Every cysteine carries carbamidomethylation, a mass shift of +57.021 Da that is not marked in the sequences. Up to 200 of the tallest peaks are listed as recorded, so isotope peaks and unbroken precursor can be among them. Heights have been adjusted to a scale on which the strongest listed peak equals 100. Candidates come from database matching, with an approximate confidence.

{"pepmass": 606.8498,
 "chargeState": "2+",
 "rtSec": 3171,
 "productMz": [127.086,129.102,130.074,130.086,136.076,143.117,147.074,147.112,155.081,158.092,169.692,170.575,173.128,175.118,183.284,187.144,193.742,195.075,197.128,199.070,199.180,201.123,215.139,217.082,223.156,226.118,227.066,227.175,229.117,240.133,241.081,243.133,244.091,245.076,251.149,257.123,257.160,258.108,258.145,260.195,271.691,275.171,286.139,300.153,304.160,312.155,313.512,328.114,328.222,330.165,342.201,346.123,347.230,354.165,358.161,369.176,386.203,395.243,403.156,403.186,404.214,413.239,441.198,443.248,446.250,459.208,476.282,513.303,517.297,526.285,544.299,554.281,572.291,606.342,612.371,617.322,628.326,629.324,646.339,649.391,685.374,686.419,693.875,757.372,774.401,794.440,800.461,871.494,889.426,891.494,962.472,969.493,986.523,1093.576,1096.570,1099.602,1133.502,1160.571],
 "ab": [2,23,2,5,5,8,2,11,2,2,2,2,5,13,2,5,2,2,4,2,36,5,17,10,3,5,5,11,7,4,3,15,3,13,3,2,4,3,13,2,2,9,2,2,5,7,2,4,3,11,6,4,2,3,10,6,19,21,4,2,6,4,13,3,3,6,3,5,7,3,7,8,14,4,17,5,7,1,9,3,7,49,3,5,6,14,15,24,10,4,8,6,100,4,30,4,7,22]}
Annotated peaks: 175.12 is y1 +R, 476.28 is y4 +TSI, 686.42 is y6 +PL, 800.46 is y7 +N, 871.49 is y8 +A, 986.52 is y9 +D, 1099.60 is y10 +I, 227.18 is b2 +II, 342.20 is b3 +D, 413.24 is b4 +A, 158.09 is y1-NH3, 969.49 is y9-NH3, 199.18 is a2, 300.15 is IDA internal
Shortlist:
* IIDANPLTSIR [high, 99%]
Elemental formula: C53H93N15O17
Calculated monoisotopic mass: 1211.6874 Da
Precursor error: -1.9 ppm
Intensity explained: 33%
Cleavages seen: 7 of 10
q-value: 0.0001
Neutral mass: 1211.685 Da
Residues the ladder does not order: P6-L7, T8-I10
Apparently also in the isolation window: LEDTLLDEDQEIEQK/3 at m/z 606.63, with 147.11 is y1, 243.13 is b2, 275.17 is y2, 358.16 is b3, 404.21 is y3, 459.21 is b4, 517.30 is y4, 572.29 is b5, 646.34 is y5, 685.37 is b6, 774.40 is y6, 889.43 is y7

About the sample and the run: Sample: Schistosoma mansoni. Reanalysis of shotgun proteomics data from dissected esophageal fragments of adult Schistosoma mansoni worms, aimed at characterising esophageal gland proteins (such as MEG proteins) as potential vaccine antigens. The original design compared esophageal fragments with the posterior male body as a reference proteome. Recorded for this sample: material: esophageal fragment of adult worm; time: adult, 45 days after mouse infection. Proteolysis: trypsin. For these measurements the instrument was Q Exactive HF.